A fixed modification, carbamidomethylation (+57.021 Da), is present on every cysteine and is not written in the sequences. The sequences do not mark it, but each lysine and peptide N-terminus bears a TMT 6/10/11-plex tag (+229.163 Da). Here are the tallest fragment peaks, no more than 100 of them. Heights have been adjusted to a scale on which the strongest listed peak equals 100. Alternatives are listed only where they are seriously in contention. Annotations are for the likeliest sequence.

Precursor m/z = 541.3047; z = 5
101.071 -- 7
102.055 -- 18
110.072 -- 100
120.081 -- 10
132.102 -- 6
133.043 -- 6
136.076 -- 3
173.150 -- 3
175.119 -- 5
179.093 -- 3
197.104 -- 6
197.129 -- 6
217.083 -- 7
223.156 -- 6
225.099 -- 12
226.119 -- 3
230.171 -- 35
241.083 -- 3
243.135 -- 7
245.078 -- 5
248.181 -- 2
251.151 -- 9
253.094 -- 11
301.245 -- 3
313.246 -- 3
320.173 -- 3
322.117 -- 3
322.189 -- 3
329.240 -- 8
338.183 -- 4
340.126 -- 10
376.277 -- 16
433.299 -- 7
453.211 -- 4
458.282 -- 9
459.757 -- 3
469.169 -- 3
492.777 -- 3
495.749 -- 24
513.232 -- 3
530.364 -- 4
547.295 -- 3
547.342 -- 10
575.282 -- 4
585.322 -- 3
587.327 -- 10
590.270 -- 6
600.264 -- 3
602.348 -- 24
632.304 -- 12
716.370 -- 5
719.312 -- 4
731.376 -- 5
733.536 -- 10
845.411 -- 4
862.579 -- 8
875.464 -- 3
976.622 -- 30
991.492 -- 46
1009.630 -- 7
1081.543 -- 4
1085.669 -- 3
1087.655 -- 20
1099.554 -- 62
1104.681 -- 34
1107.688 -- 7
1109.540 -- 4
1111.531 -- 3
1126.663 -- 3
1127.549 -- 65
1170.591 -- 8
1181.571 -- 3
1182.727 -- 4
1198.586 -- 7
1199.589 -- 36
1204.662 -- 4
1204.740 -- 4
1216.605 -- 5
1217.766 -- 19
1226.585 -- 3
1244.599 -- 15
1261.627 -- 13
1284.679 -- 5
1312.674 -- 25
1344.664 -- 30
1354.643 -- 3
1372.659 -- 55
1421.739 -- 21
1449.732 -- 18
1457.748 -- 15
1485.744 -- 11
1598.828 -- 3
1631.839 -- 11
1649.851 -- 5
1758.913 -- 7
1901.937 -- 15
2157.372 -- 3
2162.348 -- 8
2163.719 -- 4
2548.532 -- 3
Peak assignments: {"y1 +K": 376.277, "y2 +K": 733.536, "y3 +E": 862.579, "y4 +N": 976.622, "y5 +Q": 1104.681, "y6 +L": 1217.766, "b1 +V": 329.240, "b2 +E": 458.282, "b3 +E": 587.327, "b4 +E": 716.370, "b5 +E": 845.411, "b8 +ERN": 1244.599, "b9 +Q": 1372.659, "b10 +I": 1485.744, "b11 +L": 1598.828, "y5-NH3": 1087.655, "b8-H2O": 1226.585, "b9-H2O": 1354.643, "a1": 301.245, "a8": 1216.605, "a9": 1344.664, "a10": 1457.748, "Q immonium": 101.071, "E immonium": 102.055, "cleaved tag": 230.171}
Rank 1: VEEEEERNQILQNEKK
Assignment confidence: confident, 99%
Formula: C107[13C]12H199N28[15N]3O39 | Monoisotopic mass: 2701.4855 Da | Error: +0.6 ppm | Explained intensity: 33% | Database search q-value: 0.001 | Organism: Homo sapiens | Measured neutral mass: 2701.487 Da | Residues the ladder does not order: E6-N8

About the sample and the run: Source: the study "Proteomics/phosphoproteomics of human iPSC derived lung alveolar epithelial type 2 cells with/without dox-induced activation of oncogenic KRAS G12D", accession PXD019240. The origin of the sample is Homo sapiens. Sample details: strain: iPSC line with NKX2-1 GFP and SFTPC tdTomato reporters; material: iPSC-derived alveolar epithelial type 2 cells; genotype: doxycycline-inducible KRAS G12D in AAVS1; extract: whole proteome; tmt mix: doxycycline vs vehicle. The protease here was trypsin. Instrument: Q Exactive HF-X. Processing: isotope clusters collapsed and converted to charge 1; other peaks left as measured.